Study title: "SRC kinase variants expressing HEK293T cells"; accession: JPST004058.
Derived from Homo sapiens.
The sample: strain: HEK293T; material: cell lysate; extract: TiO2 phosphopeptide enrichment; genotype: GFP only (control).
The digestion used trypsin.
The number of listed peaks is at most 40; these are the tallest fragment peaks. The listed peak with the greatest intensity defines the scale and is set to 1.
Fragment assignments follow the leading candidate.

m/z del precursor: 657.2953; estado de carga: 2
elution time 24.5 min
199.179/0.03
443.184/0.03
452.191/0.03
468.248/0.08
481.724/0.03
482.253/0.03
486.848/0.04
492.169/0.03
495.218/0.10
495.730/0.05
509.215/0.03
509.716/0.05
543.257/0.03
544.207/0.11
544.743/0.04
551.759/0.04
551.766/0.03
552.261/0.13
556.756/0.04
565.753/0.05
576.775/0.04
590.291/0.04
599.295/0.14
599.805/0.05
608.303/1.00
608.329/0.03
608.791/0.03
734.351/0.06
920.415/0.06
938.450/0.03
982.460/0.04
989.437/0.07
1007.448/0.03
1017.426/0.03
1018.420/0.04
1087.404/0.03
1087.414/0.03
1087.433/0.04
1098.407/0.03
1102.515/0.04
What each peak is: precursor-H3PO4(2+) 608.30 | y9(2+) 544.21 | y9-H3PO4(2+) 495.22 | y4 468.25 | y9-H3PO4 989.44 | y8 920.42 | y6 734.35 | y10-H3PO4 1102.52 | b9-H3PO4 982.46 | y10-H3PO4(2+) 551.76 | y9 1087.41 | a2 199.18
Proposed sequence: LIS[Phospho]GEEHFSSK [99%]
Mods: phosphorylation on S3
Formula: C54H85N14O22P
Calculated mass: 1312.5700 Da
Backbone bonds with an ion: 4 of 10
Precursor neutral mass: 1312.576 Da
Order not fixed by the main ion series: G4-E5, E6-H7, F8-K11